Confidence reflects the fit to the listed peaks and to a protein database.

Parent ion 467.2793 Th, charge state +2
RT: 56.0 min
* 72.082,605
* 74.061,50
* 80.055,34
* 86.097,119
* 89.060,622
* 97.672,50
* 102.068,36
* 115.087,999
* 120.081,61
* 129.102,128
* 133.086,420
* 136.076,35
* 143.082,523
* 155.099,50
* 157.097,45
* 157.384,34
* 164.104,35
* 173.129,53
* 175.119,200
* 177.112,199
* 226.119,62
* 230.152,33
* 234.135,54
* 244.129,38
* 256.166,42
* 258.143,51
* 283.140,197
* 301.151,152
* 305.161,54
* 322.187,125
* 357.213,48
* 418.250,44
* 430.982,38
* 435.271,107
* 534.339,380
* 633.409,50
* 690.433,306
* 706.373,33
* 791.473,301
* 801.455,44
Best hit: [+43.0058]-VTGVVLFR (0.99)
Modified residues: carbamylation on the N-terminus; Molecular formula: C43H72N12O11; Monoisotopic mass: 932.5444 Da; Precursor mass error: -0.3 ppm; Intensity explained: 72%; Bond coverage: 7 of 7; Protein's organism: Homo sapiens; Neutral mass: 932.544 Da; Order not fixed by the main ion series: none
Annotated peaks: y1 175.119 | y2 322.187 | y3 435.271 | y4 534.339 | y5 633.409 | y6 690.433 | y7 791.473 | b1 143.082 | b2 244.129 | b3 301.151 | y2-NH3 305.161 | b2-H2O 226.119 | b3-H2O 283.140 | a1 115.087 | int(GV-CO) 129.102 | int(GV) 157.097 | int(GVV) 256.166 | int(TGV) 258.143 | int(TGVV) 357.213 | V immonium 72.082 | T immonium 74.061 | L/I immonium 86.097 | F immonium 120.081

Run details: The sample originates from Homo sapiens. The sample: material: lung tissue; clinical group: adjacent non-tumor lung; method: label-free LC-MS/MS, Q Exactive, basic reversed-phase fractionation; fraction: bRPLC fraction 07. Proteins were digested with trypsin. Fragmentation by HCD.